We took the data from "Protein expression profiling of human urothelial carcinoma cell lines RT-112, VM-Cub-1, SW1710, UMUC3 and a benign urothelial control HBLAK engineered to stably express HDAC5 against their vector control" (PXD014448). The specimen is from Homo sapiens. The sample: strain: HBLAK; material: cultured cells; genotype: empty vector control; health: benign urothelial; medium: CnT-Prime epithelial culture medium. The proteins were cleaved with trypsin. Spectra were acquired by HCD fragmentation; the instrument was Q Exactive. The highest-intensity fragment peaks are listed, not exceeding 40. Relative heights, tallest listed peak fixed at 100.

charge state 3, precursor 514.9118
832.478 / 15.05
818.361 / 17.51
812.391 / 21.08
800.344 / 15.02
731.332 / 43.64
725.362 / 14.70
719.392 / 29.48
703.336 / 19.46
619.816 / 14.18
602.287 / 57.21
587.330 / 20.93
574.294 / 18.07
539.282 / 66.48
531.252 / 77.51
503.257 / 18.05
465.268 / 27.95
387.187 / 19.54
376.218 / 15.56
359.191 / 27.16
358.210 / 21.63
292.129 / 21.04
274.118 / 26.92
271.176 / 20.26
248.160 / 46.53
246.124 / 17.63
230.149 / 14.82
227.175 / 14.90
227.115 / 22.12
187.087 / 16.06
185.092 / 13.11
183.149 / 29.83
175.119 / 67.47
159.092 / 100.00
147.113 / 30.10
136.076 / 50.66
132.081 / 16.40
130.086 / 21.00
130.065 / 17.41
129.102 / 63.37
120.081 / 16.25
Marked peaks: [(147.113, "y1 +K"), (248.160, "y2 +T"), (376.218, "y3 +Q"), (539.282, "y4 +Y"), (725.362, "y5 +W"), (812.391, "y6 +S"), (531.252, "b4"), (602.287, "b5 +A"), (731.332, "b6 +E"), (818.361, "b7 +S"), (129.102, "y1-H2O"), (130.086, "y1-NH3"), (230.149, "y2-H2O"), (358.210, "y3-H2O"), (359.191, "y3-NH3"), (503.257, "a4"), (574.294, "a5"), (703.336, "a6"), (246.124, "internal-SW-CO"), (274.118, "internal-SW"), (292.129, "internal-YQ"), (136.076, "Y immonium"), (159.092, "W immonium")]
Sequence: [Carbamidomethyl]-SRTEAESWYQTK, weak; else SRTE[Carbamidomethyl]AESWYQTK, very weak
The fragments leave the site open.
Measured neutral mass: 1541.714 Da